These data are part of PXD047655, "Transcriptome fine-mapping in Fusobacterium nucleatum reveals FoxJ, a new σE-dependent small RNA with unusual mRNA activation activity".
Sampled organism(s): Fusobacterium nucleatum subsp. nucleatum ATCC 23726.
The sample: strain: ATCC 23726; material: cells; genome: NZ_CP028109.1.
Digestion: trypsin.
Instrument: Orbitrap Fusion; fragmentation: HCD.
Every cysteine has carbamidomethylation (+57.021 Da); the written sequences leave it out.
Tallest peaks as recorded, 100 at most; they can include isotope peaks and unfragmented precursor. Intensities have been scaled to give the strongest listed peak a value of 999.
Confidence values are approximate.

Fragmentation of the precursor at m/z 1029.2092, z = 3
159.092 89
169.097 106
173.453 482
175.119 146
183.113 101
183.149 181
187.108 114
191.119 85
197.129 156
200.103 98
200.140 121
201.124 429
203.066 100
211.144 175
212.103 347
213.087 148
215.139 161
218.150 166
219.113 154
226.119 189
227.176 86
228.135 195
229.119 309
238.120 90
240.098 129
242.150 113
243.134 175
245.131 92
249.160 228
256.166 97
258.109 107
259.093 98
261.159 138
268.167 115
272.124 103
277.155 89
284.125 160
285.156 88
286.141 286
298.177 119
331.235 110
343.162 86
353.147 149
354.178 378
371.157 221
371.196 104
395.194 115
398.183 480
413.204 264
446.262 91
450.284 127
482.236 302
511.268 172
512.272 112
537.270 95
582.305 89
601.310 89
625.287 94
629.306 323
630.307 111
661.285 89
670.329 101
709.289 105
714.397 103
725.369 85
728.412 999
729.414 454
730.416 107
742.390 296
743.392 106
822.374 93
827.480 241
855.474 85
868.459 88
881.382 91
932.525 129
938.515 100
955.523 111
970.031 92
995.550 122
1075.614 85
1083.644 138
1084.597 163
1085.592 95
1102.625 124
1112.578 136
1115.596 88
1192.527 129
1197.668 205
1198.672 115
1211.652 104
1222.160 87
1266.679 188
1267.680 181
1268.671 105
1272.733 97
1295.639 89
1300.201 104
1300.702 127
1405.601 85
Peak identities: 203.066 (b2) | 277.155 (y2-NH3) | 284.125 (b3-H2O) | 371.157 (b4-H2O) | 450.284 (y3) | 725.369 (b8-H2O) | 1115.596 (b12)
Potential peptides:
- DSVSVGVVATLSDIGHSDLSINQLLDRFK (about even, 60%)
Measured neutral mass: 3084.606 Da